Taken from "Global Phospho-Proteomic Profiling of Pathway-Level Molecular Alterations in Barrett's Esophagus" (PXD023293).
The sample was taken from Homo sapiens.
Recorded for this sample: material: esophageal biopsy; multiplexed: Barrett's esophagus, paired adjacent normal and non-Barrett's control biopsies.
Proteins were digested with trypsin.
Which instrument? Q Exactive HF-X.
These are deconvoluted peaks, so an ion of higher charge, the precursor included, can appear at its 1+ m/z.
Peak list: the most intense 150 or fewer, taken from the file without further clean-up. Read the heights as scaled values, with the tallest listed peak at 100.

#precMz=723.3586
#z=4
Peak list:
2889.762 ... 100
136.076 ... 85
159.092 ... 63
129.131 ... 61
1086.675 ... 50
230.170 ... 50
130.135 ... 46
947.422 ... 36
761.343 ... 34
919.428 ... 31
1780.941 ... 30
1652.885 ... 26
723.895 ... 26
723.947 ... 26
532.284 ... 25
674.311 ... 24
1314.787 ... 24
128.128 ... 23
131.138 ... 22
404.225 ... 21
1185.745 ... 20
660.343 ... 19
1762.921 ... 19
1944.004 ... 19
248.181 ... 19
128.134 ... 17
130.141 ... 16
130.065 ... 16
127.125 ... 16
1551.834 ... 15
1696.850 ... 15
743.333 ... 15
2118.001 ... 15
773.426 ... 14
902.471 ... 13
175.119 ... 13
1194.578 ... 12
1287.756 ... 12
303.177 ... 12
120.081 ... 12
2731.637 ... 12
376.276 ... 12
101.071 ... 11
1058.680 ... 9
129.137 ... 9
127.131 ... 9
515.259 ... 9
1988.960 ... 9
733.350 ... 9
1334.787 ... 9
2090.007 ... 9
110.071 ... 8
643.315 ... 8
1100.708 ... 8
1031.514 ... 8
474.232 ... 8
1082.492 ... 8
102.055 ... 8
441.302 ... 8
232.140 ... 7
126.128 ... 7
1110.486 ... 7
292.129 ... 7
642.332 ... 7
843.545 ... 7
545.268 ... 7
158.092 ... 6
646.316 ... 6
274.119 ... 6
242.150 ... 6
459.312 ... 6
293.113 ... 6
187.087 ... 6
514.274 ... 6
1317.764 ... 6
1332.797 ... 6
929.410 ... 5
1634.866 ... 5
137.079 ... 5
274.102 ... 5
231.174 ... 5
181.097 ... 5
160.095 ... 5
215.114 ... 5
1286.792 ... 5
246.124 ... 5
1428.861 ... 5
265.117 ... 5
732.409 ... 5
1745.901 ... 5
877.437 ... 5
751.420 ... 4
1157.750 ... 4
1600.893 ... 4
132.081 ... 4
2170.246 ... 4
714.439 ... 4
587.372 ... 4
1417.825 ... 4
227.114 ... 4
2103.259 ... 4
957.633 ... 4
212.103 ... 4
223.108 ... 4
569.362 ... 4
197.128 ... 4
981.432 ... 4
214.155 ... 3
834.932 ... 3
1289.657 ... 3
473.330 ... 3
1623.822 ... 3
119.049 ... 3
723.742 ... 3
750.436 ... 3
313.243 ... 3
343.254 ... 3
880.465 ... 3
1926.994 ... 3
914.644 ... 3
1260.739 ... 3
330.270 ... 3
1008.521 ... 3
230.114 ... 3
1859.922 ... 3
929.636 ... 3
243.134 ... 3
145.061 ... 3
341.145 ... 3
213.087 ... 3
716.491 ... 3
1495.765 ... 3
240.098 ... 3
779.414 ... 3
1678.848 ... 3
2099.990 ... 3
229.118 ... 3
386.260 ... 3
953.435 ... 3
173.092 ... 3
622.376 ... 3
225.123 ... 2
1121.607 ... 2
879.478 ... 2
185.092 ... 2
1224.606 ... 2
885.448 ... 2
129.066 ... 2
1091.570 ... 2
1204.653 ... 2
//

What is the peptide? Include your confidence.
SRTEAESWYQTK(+229.16)YEELQQTAGR
Chance of being right: 0.99

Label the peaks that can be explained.
101.07 = imm. Q | 102.06 = imm. E | 126.13 = reporter ion | 127.13 = reporter ion | 127.13 = reporter ion | 128.13 = reporter ion | 128.13 = reporter ion | 129.07 = internal AG | 129.13 = reporter ion | 129.14 = reporter ion | 130.14 = reporter ion | 130.14 = reporter ion | 131.14 = reporter ion | 136.08 = imm. Y | 137.08 = imm. Y isotope | 158.09 = y1-NH3+ | 159.09 = imm. W | 160.10 = imm. W isotope | 173.09 = internal TA | 175.12 = y1+ | 212.10 = internal QT-H2O | 214.16 = internal LQ-CO | 215.11 = y2-NH3+ | 225.12 = internal EL-H2O | 227.11 = b2-NH3+ | 230.11 = internal QT | 230.17 = tag ion | 231.17 = tag ion isotope | 232.14 = y2+ | 242.15 = internal LQ | 243.13 = internal EL | 246.12 = internal SW-CO | 265.12 = internal YE-CO | 274.12 = internal SW | 292.13 = internal YQ | 293.11 = internal YE | 303.18 = y3+ | 404.23 = y4+ | 441.30 = internal TK(+229.16)-H2O | 459.31 = internal TK(+229.16) | 474.23 = b4+ | 514.27 = y5-H2O+ | 515.26 = y5-NH3+ | 532.28 = y5+ | 545.27 = b5+ | 569.36 = internal QTK(+229.16)-H2O | 587.37 = internal QTK(+229.16) | 622.38 = internal TK(+229.16)Y | 642.33 = y6-H2O+ | 643.32 = y6-NH3+ | 646.32 = a6+ | 660.34 = y6+ | 674.31 = b6+ | 733.35 = a7+ | 743.33 = b7-H2O+ | 750.44 = internal YQTK(+229.16) | 751.42 = internal TK(+229.16)YE | 761.34 = b7+ | 773.43 = y7+ | 779.41 = internal K(+229.16)YEE | 885.45 = y8-NH3+ | 902.47 = y8+ | 919.43 = a8+ | 929.41 = b8-H2O+ | 947.42 = b8+ | 1031.51 = y9+ | 1082.49 = a9+ | 1110.49 = b9+ | 1194.58 = y10+ | 1551.83 = y11+ | 1634.87 = y12-H2O+ | 1652.89 = y12+ | 1678.85 = b12-H2O+ | 1696.85 = b12+ | 1762.92 = y13-H2O+ | 1780.94 = y13+ | 1859.92 = b13+ | 1926.99 = y14-NH3+ | 1944.00 = y14+ | 1988.96 = b14+ | 2090.01 = a15+ | 2099.99 = b15-H2O+ | 2118.00 = b15+

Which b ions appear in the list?
b4, b5, b6, b7, b8, b9, b12, b13, b14 and b15.

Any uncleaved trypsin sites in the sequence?
The count is 2, after R2 and K12.